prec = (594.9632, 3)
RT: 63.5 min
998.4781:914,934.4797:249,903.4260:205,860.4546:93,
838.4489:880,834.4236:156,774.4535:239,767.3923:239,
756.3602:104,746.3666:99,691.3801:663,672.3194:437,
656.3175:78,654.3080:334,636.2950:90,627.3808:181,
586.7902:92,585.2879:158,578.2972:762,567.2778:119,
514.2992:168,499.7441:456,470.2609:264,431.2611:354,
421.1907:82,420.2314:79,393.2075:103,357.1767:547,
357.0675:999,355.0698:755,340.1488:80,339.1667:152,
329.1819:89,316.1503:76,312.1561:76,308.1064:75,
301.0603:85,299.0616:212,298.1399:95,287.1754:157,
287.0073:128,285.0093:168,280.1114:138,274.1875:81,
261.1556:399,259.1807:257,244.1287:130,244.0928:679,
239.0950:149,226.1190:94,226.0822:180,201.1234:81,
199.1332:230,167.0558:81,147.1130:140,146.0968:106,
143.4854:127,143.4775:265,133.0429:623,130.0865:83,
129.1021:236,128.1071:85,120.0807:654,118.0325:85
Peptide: [Acetyl]-SNILDSIC[Carbamidomethyl]FIM[Oxidation]GINK
Confidence in the match: 80%
Runners-up: nothing close
Peaks accounted for: imm. F at 120.08 | y1-H2O+ at 129.10 | y1-NH3+ at 130.09 | imm. C(cam) at 133.04 | y1+ at 147.11 | internal-SI at 201.12 | b2-H2O+ at 226.08 | b2+ at 244.09 | y2-NH3+ at 244.13 | y2+ at 261.16 | internal-C[Carbamidomethyl]F-CO at 280.11 | internal-LDS-H2O at 298.14 | internal-C[Carbamidomethyl]F at 308.11 | internal-LDS at 316.15 | a3+ at 329.18 | b3-H2O+ at 339.17 | b3-NH3+ at 340.15 | b3+ at 357.18 | internal-IC[Carbamidomethyl]F at 421.19 | y4+ at 431.26 | b4+ at 470.26 | y8++ at 499.74 | y5-CH4SO+ at 514.30 | b5-H2O+ at 567.28 | y5+ at 578.30 | b5+ at 585.29 | y6-CH4SO+ at 627.38 | b6-H2O+ at 654.31 | b6+ at 672.32 | y6+ at 691.38 | b7-H2O+ at 767.39 | y7-CH4SO+ at 774.45 | y7+ at 838.45 | y8-CH4SO+ at 934.48 | y8+ at 998.48

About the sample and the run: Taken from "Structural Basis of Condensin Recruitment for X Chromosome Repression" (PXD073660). Sample origin: Caenorhabditis elegans. Sample details: treatment: BS3 cross-linking; dose: 0.5 mM BS3; extract: in-gel trypsin digest of cross-linked bands. Cleavage enzyme: trypsin. Which instrument? Orbitrap Ascend.